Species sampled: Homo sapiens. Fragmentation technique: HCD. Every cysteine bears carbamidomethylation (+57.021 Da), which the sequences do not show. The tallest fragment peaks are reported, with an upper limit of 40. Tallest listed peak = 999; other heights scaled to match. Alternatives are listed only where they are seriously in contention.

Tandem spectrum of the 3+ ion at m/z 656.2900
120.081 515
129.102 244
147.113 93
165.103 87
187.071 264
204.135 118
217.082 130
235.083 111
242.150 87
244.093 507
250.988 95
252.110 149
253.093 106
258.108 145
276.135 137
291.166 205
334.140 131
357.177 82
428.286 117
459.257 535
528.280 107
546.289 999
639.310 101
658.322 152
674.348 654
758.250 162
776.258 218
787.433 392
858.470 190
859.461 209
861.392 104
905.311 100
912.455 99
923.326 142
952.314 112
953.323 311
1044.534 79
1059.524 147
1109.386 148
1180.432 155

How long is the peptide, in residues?
19 residues in total.

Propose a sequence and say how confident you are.
TDEDDEAFGEALQSPASGK
Confidence: 0.99
Other contenders: none found

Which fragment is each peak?
147.113 y1
204.135 y2
291.166 y3
459.257 y5
546.289 y6
674.348 y7
787.433 y8
858.470 y9
1044.534 y11
217.082 b2
776.258 b7
923.326 b8
1109.386 b10
1180.432 b11
129.102 y1-H2O
528.280 y6-H2O
758.250 b7-H2O
905.311 b8-H2O
187.071 internal GE
242.150 internal LQ
258.108 internal GEA
276.135 internal AFG
334.140 internal FGE
120.081 F immonium

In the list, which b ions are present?
b2, b7, b8, b10 and b11.

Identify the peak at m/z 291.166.
m/z 291.166 is assigned as y3, that is, the last 3 residues (SGK), charge 1+.